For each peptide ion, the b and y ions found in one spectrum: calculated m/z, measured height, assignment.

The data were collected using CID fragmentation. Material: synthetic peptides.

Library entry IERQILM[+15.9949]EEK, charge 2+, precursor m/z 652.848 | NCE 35
m/z 1158.582, Int. 75 = b9; m/z 1029.540, Int. 100 = b8; m/z 900.497, Int. 38 = b7; m/z 753.462, Int. 75 = b6; m/z 665.317, Int. 12 = y5;
m/z 640.378, Int. 38 = b5; m/z 552.233, Int. 25 = y4; m/z 531.784, Int. 75 = y8²⁺; m/z 276.155, Int. 38 = y2

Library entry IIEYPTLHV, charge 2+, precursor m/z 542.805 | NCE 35
m/z 971.520, Int. 3 = y8; m/z 858.436, Int. 100 = y7; m/z 729.393, Int. 35 = y6; m/z 566.330, Int. 33 = y5; m/z 519.281, Int. 18 = b4;
m/z 486.263, Int. 7 = y8²⁺; m/z 484.266, Int. 21 = b8²⁺; m/z 469.277, Int. 3 = y4; m/z 429.721, Int. 4 = y7²⁺; m/z 356.218, Int. 18 = b3;
m/z 283.668, Int. 2 = y5²⁺; m/z 255.145, Int. 1 = y2; m/z 227.175, Int. 34 = b2

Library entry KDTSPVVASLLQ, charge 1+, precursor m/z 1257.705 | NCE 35
m/z 1129.610, Int. 3 = y11; m/z 1111.636, Int. 100 = b11; m/z 1014.583, Int. 2 = y10; m/z 998.552, Int. 41 = b10; m/z 913.535, Int. 1 = y9;
m/z 885.468, Int. 8 = b9; m/z 826.503, Int. 6 = y8; m/z 798.436, Int. 18 = b8; m/z 727.398, Int. 15 = b7; m/z 630.382, Int. 1 = y6;
m/z 628.330, Int. 6 = b6

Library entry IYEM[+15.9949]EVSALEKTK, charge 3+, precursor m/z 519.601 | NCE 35
m/z 939.413, Int. 1 = b8; m/z 781.344, Int. 1 = b6; m/z 776.451, Int. 6 = y7; m/z 722.355, Int. 74 = y12²⁺; m/z 705.845, Int. 1 = b12²⁺;
m/z 689.419, Int. 2 = y6; m/z 682.275, Int. 3 = b5; m/z 655.321, Int. 2 = b11²⁺; m/z 640.824, Int. 100 = y11²⁺; m/z 618.382, Int. 4 = y5;
m/z 576.302, Int. 9 = y10²⁺; m/z 505.298, Int. 9 = y4; m/z 502.785, Int. 5 = y9²⁺; m/z 438.263, Int. 3 = y8²⁺; m/z 406.197, Int. 1 = b3;
m/z 388.729, Int. 3 = y7²⁺; m/z 376.255, Int. 2 = y3; m/z 345.213, Int. 1 = y6²⁺; m/z 309.695, Int. 1 = y5²⁺; m/z 277.155, Int. 10 = b2

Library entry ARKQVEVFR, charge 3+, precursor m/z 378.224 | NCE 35
m/z 649.367, Int. 16 = y5; m/z 583.367, Int. 8 = b5; m/z 550.298, Int. 72 = y4; m/z 531.314, Int. 8 = y8²⁺; m/z 484.299, Int. 20 = b4;
m/z 479.777, Int. 4 = b8²⁺; m/z 453.264, Int. 8 = y7²⁺; m/z 421.256, Int. 100 = y3; m/z 406.243, Int. 12 = b7²⁺; m/z 356.709, Int. 32 = b6²⁺;
m/z 356.240, Int. 40 = b3; m/z 325.187, Int. 20 = y5²⁺; m/z 322.187, Int. 44 = y2; m/z 292.187, Int. 56 = b5²⁺; m/z 242.653, Int. 20 = b4²⁺;
m/z 228.146, Int. 12 = b2; m/z 211.132, Int. 12 = y3²⁺; m/z 175.119, Int. 20 = y1

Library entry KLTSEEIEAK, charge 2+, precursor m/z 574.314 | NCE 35
m/z 1019.526, Int. 70 = y9; m/z 1001.515, Int. 22 = b9; m/z 930.478, Int. 64 = b8; m/z 906.441, Int. 100 = y8; m/z 805.394, Int. 25 = y7;
m/z 801.435, Int. 9 = b7; m/z 718.362, Int. 8 = y6; m/z 688.351, Int. 10 = b6; m/z 589.319, Int. 8 = y5; m/z 559.309, Int. 5 = b5;
m/z 501.261, Int. 2 = b9²⁺; m/z 460.277, Int. 14 = y4; m/z 347.193, Int. 5 = y3; m/z 343.234, Int. 3 = b3; m/z 242.186, Int. 9 = b2;
m/z 218.150, Int. 30 = y2

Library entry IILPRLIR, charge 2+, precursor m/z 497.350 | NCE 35
m/z 880.609, Int. 3 = y7; m/z 819.581, Int. 100 = b7; m/z 767.525, Int. 30 = y6; m/z 706.497, Int. 15 = b6; m/z 654.441, Int. 46 = y5;
m/z 593.413, Int. 14 = b5; m/z 557.388, Int. 3 = y4; m/z 440.808, Int. 27 = y7²⁺; m/z 437.312, Int. 3 = b4; m/z 401.287, Int. 16 = y3;
m/z 384.266, Int. 67 = y6²⁺; m/z 353.752, Int. 1 = b6²⁺; m/z 340.259, Int. 8 = b3; m/z 327.724, Int. 48 = y5²⁺; m/z 297.210, Int. 5 = b5²⁺;
m/z 288.203, Int. 5 = y2; m/z 227.175, Int. 62 = b2; m/z 175.119, Int. 56 = y1

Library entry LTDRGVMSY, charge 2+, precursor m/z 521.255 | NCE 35
m/z 928.419, Int. 3 = y8; m/z 860.429, Int. 55 = b8; m/z 827.372, Int. 16 = y7; m/z 773.397, Int. 100 = b7; m/z 712.345, Int. 4 = y6;
m/z 642.357, Int. 47 = b6; m/z 556.244, Int. 1 = y5; m/z 543.289, Int. 2 = b5; m/z 499.222, Int. 3 = y4; m/z 486.267, Int. 4 = b4;
m/z 464.713, Int. 2 = y8²⁺; m/z 430.718, Int. 24 = b8²⁺; m/z 400.154, Int. 29 = y3; m/z 387.202, Int. 2 = b7²⁺; m/z 330.166, Int. 2 = b3;
m/z 269.113, Int. 63 = y2; m/z 215.139, Int. 4 = b2; m/z 182.081, Int. 30 = y1

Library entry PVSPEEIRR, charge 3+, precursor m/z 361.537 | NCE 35
m/z 639.298, Int. 3 = b6; m/z 510.256, Int. 1 = b5; m/z 493.275, Int. 31 = y8²⁺; m/z 454.745, Int. 1 = b8²⁺; m/z 444.304, Int. 47 = y3;
m/z 443.741, Int. 100 = y7²⁺; m/z 400.225, Int. 9 = y6²⁺; m/z 351.698, Int. 3 = y5²⁺; m/z 287.177, Int. 6 = y4²⁺; m/z 284.160, Int. 3 = b3;
m/z 222.656, Int. 20 = y3²⁺; m/z 197.128, Int. 9 = b2; m/z 175.119, Int. 4 = y1

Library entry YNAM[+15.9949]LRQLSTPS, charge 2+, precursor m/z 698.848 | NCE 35
m/z 1194.594, Int. 2 = b10; m/z 1119.583, Int. 8 = y10; m/z 1093.546, Int. 100 = b9; m/z 1048.546, Int. 3 = y9; m/z 1006.514, Int. 39 = b8;
m/z 901.510, Int. 3 = y8; m/z 893.430, Int. 4 = b7; m/z 788.426, Int. 5 = y7; m/z 765.371, Int. 6 = b6; m/z 646.327, Int. 1 = b11²⁺;
m/z 632.325, Int. 3 = y6; m/z 617.316, Int. 2 = y11²⁺; m/z 609.270, Int. 3 = b5; m/z 597.800, Int. 2 = b10²⁺; m/z 560.295, Int. 2 = y10²⁺;
m/z 547.277, Int. 8 = b9²⁺; m/z 504.266, Int. 1 = y5; m/z 496.186, Int. 2 = b4; m/z 391.182, Int. 17 = y4; m/z 304.150, Int. 34 = y3;
m/z 278.114, Int. 3 = b2

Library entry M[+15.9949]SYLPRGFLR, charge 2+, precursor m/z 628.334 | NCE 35
m/z 1081.550, Int. 100 = b9; m/z 968.466, Int. 13 = b8; m/z 858.531, Int. 6 = y7; m/z 821.397, Int. 6 = b7; m/z 764.376, Int. 26 = b6;
m/z 745.447, Int. 35 = y6; m/z 648.394, Int. 3 = y5; m/z 608.275, Int. 10 = b5; m/z 554.817, Int. 52 = y9²⁺; m/z 511.222, Int. 52 = b4;
m/z 492.293, Int. 65 = y4; m/z 484.737, Int. 3 = b8²⁺; m/z 435.271, Int. 6 = y3; m/z 429.769, Int. 26 = y7²⁺; m/z 398.138, Int. 74 = b3;
m/z 373.227, Int. 35 = y6²⁺; m/z 288.203, Int. 13 = y2; m/z 235.075, Int. 39 = b2